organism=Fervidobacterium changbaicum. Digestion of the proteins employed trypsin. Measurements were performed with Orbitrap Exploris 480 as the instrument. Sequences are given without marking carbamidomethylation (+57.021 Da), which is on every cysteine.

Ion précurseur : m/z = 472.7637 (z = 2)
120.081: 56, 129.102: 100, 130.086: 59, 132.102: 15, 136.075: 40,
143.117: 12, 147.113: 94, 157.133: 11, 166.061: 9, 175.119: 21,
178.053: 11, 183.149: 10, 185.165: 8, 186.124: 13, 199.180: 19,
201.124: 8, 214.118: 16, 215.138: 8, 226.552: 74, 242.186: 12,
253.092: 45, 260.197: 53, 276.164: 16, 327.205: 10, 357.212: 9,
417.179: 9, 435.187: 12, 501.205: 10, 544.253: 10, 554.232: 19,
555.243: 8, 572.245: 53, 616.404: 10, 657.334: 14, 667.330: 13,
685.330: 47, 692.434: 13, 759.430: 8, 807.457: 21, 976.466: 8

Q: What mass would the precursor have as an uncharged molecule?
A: 943.513 Da, where the mass equals 2 times (m/z − 1.00728).

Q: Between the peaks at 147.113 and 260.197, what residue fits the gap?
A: Between the peaks lies a gap of 113.084, matching leucine or isoleucine (L/I), for which the residue mass is 113.084.

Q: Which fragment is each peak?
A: 147.113: y1 +K, 260.197: y2 +L, 692.434: y6, 807.457: y7 +D, 253.092: b2 +HD, 501.205: b4 +FT, 572.245: b5 +A, 685.330: b6 +L, 129.102: y1-H2O, 130.086: y1-NH3, 242.186: y2-H2O, 554.232: b5-H2O, 544.253: a5, 657.334: a6, 435.187: internal DFTA, 120.081: Imm-F

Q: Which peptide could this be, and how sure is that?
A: HDFTALLK [firm]

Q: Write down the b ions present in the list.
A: b2, b4, b5 and b6.

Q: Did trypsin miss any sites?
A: Count: 0.